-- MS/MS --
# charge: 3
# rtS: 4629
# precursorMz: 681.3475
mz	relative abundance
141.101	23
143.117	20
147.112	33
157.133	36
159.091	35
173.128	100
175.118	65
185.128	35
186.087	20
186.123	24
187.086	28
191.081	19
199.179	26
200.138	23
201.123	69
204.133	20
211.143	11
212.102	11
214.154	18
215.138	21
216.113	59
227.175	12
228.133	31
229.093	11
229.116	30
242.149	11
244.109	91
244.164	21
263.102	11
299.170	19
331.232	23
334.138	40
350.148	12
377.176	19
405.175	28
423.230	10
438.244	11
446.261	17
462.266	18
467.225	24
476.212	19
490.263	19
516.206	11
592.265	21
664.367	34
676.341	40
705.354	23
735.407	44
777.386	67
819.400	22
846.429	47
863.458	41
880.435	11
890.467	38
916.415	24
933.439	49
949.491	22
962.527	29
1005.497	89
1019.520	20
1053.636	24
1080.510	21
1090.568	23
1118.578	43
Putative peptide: (+57.02)-KENYLNNFVQAAFDAIK
Probability: 60%
Also possible: K(+57.02)ENYLNNFVQAAFDAIK - 20%
Same sequence; the site is what is uncertain.
Source protein: UDP-Glucose-Pyrophosphorylase/Phosphoglucomutase (UGP/PGM, B7GE51)
Position in protein: 500-516
Measured neutral mass: 2041.021 Da
Peak annotations, taking the likeliest candidate: 933.439 b7, 846.429 y8-NH3, 735.407 y7, 863.458 y8, 334.138 int. AFD, 664.367 y6, 147.112 y1, 962.527 y9, 405.175 int. AAFD, 467.225 b7²⁺, 186.123 b1, 916.415 b7-NH3, 331.232 y3, 705.354 b5, 819.400 b6, 592.265 b4, 1080.510 b8, 299.170 int. VQA, 446.261 y4, 423.230 y8-H2O²⁺

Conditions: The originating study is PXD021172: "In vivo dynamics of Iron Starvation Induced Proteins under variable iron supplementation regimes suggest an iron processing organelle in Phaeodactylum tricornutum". The biological source of the sample is Phaeodactylum tricornutum. The study follows the in vivo localisation of fluorescently tagged iron starvation induced proteins in the diatom Phaeodactylum tricornutum under different iron sources and iron status. A global proteomic analysis compared iron-deficient cells with iron-deficient cells exposed to the siderophore-analogue gallium-desferrichrome (Ga(III)-DFCH) to identify cellular responses to siderophores. Sample details: material: cells. Digestion of the proteins employed trypsin. Spectrometer: Q Exactive Plus.